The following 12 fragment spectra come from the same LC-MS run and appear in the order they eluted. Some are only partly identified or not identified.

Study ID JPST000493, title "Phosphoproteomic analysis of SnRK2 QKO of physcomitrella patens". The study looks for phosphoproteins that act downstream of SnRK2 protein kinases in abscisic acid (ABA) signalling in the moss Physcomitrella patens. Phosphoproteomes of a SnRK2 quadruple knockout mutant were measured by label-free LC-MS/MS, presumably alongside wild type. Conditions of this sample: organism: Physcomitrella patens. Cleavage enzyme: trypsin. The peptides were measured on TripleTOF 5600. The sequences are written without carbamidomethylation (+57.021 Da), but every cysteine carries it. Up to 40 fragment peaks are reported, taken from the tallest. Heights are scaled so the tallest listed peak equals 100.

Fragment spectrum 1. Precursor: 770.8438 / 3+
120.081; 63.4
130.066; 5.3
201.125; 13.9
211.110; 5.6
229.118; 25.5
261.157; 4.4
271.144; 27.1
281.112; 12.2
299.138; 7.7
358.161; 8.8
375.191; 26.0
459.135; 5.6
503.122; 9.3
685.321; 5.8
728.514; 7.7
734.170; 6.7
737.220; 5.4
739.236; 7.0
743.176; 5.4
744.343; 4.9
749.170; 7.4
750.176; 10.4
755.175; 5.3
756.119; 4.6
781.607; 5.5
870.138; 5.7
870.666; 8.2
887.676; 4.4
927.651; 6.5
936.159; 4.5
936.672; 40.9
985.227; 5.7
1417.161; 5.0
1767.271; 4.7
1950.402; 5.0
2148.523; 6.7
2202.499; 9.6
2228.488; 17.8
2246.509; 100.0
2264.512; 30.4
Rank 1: unassigned

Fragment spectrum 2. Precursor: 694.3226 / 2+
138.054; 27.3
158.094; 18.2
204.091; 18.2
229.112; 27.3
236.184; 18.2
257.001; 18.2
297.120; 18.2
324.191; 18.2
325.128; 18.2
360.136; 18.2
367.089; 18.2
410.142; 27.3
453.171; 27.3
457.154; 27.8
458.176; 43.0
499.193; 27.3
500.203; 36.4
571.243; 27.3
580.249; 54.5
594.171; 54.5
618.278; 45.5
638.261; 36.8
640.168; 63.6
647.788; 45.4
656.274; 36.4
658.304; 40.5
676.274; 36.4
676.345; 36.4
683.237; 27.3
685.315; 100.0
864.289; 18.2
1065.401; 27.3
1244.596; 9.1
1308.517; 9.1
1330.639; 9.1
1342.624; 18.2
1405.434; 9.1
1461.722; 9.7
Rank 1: none found

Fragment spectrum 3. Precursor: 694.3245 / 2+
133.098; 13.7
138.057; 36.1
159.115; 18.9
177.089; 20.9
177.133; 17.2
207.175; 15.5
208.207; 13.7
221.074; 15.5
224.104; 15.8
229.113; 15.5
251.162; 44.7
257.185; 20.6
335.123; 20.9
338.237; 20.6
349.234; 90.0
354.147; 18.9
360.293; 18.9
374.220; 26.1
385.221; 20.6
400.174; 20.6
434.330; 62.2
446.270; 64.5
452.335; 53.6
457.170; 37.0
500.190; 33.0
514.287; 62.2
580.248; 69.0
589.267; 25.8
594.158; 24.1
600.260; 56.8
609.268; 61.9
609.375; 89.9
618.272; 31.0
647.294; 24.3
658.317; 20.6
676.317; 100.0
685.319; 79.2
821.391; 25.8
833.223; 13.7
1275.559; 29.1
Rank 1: unidentified

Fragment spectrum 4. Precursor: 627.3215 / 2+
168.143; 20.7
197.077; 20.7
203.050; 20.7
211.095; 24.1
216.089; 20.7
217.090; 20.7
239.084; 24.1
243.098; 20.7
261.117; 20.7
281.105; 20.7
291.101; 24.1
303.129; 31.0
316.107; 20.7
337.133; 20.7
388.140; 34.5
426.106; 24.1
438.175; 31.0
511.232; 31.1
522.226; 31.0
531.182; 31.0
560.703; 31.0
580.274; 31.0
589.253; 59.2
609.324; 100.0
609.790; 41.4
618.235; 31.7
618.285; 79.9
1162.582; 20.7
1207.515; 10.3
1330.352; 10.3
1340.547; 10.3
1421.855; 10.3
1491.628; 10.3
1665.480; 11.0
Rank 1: unknown

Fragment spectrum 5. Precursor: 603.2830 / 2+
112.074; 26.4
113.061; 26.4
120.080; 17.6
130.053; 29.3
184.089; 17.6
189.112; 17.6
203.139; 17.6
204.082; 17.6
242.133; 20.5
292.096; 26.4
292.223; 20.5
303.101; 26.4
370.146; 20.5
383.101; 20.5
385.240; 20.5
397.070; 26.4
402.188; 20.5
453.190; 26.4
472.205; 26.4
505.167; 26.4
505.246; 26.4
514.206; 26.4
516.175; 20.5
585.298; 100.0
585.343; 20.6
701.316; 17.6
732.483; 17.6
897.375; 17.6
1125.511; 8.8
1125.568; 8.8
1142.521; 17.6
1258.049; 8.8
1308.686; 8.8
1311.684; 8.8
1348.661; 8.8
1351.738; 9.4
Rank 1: no peptide assigned

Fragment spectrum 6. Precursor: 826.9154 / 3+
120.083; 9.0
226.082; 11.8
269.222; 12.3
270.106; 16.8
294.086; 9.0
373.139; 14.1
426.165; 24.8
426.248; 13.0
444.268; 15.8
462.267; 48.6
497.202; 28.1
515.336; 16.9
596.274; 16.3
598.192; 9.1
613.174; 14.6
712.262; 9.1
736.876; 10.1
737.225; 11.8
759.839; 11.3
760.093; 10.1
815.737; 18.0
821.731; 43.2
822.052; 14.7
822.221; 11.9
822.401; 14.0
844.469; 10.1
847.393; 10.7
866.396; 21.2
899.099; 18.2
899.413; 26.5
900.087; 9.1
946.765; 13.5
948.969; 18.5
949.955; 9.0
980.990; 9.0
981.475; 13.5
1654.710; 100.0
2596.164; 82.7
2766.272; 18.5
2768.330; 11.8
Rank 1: not identified

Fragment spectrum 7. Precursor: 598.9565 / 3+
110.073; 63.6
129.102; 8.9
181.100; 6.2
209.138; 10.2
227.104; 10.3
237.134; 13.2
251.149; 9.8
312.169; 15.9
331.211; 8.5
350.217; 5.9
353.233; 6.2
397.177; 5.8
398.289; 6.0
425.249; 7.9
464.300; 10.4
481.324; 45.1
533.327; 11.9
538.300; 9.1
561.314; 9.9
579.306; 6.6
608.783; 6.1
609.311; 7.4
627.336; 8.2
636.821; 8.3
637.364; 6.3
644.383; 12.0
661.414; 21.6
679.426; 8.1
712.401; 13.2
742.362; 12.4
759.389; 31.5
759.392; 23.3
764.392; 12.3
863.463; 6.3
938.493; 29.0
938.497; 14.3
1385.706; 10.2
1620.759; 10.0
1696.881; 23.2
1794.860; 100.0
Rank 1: not identified

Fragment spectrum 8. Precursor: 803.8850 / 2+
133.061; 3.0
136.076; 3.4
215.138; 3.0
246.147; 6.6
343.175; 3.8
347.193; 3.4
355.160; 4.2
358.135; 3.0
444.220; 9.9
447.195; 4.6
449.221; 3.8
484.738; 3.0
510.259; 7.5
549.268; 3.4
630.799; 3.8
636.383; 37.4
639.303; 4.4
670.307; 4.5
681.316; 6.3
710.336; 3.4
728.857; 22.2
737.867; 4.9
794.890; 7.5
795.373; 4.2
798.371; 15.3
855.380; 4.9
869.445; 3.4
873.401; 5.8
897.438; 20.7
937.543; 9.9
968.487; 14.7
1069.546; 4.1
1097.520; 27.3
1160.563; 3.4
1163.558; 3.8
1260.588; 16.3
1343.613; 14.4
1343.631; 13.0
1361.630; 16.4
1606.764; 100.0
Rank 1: unknown

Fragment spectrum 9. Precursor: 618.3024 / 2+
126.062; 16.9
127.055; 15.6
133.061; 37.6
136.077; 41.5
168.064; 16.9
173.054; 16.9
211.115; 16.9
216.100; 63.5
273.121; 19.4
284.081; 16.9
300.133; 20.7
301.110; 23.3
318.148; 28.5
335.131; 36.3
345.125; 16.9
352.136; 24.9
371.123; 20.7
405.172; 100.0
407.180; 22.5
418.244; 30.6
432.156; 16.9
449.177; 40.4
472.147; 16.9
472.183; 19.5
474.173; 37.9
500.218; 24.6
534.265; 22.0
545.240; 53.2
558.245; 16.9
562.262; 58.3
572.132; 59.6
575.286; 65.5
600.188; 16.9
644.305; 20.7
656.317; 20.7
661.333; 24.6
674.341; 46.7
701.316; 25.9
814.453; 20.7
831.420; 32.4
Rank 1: unassigned

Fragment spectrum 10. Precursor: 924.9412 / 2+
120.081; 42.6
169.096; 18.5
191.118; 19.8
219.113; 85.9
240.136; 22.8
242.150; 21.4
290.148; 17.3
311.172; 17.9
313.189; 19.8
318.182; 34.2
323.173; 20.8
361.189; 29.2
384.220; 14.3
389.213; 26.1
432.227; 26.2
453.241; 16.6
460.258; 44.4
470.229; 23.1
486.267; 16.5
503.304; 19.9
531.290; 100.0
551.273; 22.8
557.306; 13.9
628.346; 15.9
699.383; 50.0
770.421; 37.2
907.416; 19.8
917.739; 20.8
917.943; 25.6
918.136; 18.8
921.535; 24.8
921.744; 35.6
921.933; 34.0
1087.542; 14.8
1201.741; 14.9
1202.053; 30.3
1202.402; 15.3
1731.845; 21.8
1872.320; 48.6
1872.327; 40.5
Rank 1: unknown

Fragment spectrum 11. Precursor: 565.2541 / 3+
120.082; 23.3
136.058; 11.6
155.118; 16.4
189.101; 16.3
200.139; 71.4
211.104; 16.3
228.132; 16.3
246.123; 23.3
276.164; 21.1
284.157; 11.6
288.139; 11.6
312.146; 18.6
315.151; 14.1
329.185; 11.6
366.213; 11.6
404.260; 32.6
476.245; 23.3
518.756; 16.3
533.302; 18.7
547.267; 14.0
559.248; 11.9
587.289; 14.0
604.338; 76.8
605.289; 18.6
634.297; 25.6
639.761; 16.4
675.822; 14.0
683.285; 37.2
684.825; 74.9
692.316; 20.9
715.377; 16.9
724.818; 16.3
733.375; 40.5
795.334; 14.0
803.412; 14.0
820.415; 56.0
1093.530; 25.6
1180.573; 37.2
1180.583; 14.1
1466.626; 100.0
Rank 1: NLTSSGS[Phospho]FSEAETRK, 98%
Chemical formula: C66H109N20O30P
Explained intensity: 72%
Marked peaks: immonium F 120.082; a2 200.139; b2-NH3 211.104; b2 228.132; b3 329.185; y3 404.260; y9-H3PO4^2+ 518.756; y4 533.302; y10-H3PO4^2+ 547.267; precursor-H2O^3+ 559.248; y5 604.338; y12-H3PO4^2+ 634.297; y11^2+ 639.761; y12^2+ 683.285; y13-H3PO4^2+ 684.825; y6-H2O 715.377; y13-H2O^2+ 724.818; y6 733.375; y7 820.415; y10-H3PO4 1093.530; y11-H3PO4 1180.573; y13 1466.626

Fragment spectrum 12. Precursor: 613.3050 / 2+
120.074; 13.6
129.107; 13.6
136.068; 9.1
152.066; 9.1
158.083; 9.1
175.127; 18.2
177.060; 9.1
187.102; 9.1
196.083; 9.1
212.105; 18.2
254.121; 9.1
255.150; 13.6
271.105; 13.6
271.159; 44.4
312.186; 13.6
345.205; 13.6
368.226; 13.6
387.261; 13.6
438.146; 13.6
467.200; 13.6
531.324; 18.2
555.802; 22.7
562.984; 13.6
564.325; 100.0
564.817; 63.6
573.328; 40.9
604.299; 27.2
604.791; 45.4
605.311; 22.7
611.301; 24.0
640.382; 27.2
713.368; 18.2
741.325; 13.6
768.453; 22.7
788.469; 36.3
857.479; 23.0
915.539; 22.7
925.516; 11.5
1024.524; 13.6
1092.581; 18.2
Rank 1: no reliable match